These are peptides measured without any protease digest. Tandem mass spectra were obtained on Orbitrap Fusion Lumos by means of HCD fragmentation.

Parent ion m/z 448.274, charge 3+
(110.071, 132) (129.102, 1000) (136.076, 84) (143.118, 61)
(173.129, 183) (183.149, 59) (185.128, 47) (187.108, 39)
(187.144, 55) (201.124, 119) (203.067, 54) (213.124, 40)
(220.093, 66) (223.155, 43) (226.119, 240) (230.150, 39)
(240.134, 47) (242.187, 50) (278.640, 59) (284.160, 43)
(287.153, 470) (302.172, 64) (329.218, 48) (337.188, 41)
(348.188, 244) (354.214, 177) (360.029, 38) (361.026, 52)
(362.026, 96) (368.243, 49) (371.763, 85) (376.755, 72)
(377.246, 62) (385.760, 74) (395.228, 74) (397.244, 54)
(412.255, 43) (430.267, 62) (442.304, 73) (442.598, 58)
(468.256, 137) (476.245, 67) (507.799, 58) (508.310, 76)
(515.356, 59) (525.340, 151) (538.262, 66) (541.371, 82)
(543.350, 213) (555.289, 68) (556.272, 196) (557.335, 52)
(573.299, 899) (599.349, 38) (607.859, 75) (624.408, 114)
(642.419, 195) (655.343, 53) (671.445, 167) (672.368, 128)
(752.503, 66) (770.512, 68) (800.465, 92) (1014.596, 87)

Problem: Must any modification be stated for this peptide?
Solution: None to report.

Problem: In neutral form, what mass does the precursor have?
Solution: 1341.800 Da, found by subtracting 1.00728 from the m/z and multiplying the difference by 3.

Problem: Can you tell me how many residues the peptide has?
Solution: 12 amino acid residues.

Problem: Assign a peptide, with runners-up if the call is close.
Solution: KTVTIKVPQKNS (prob. 0.99)

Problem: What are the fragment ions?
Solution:
m/z 173.129: int(TV-CO)
m/z 201.124: int(TV)
m/z 203.067: y2-NH3
m/z 213.124: b2-NH3
m/z 220.093: y2
m/z 226.119: int(PQ)
m/z 230.150: b2
m/z 242.187: int(IK)
m/z 278.640: y5-NH3^2
m/z 284.160: int(TVT-H2O)
m/z 287.153: y5^2
m/z 302.172: int(TVT)
m/z 329.218: b3
m/z 348.188: y3
m/z 354.214: int(PQK)
m/z 376.755: b7-H2O^2
m/z 377.246: b7-NH3^2
m/z 385.760: b7^2
m/z 412.255: b4-H2O
m/z 430.267: b4
m/z 442.304: int(VTIK)
m/z 442.598: precursor-NH3^3
m/z 468.256: int(PQKN)
m/z 476.245: y4
m/z 507.799: y9^2
m/z 515.356: a5
m/z 525.340: b5-H2O
m/z 543.350: b5
m/z 555.289: y5-H2O
m/z 556.272: y5-NH3
m/z 557.335: y10^2
m/z 573.299: y5
m/z 599.349: y11-NH3^2
m/z 607.859: y11^2
m/z 655.343: y6-NH3
m/z 671.445: b6
m/z 672.368: y6
m/z 752.503: b7-H2O
m/z 770.512: b7
m/z 800.465: y7
m/z 1014.596: y9

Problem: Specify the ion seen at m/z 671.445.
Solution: The identity of the m/z 671.445 peak is b6: the first 6 residues (KTVTIK), charge 1+.

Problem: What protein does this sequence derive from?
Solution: Aldehyde dehydrogenase X, mitochondrial (ALDH1B1, P30837), residues 506 to 517.

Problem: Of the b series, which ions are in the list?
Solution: b2, b3, b4, b5, b6 and b7.